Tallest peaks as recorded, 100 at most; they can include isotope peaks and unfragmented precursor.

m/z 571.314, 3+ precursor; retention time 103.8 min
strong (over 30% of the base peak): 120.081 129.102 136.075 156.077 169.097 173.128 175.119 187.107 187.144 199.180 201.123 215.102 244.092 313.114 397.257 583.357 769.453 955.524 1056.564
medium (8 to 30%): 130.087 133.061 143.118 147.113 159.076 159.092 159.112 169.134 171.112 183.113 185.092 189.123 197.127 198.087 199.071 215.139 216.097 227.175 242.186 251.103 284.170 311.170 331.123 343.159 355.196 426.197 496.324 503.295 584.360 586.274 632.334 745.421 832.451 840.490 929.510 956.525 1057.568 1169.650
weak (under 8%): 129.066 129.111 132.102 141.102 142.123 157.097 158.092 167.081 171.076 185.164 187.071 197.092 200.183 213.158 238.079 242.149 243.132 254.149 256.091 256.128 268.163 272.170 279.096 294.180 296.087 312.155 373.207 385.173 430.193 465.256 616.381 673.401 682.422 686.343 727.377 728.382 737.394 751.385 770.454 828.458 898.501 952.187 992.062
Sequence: VDQSILTGESVSVIKH
Chance of being right: 99%
Close rivals: none in contention
PTMs: none
Calculated mass: 1710.9152 Da
Cleavages seen: 14 of 15
Order taken from the database: V1-D2
Labelled peaks:
156.077: y1
187.107: a2
197.092: b2-H2O
215.102: b2
284.170: y2
313.114: internal-DQS-H2O
331.123: internal-DQS
343.159: b3
373.207: internal-SVSV
397.257: y3
430.193: b4
496.324: y4
583.357: y5
584.360: y5 isotope
682.422: y6
769.453: y7
770.454: y7 isotope
898.501: y8
955.524: y9
956.525: y9 isotope
1056.564: y10
1057.568: y10 isotope
1169.650: y11

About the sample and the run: Material from Homo sapiens was analysed. The sample: material: colon mucosa biopsy (sigmoid); clinical group: ulcerative colitis (non-inflamed tissue); method: nanoLC C18, Q Exactive Plus, positive DDA, label-free. The method of fragmentation was HCD.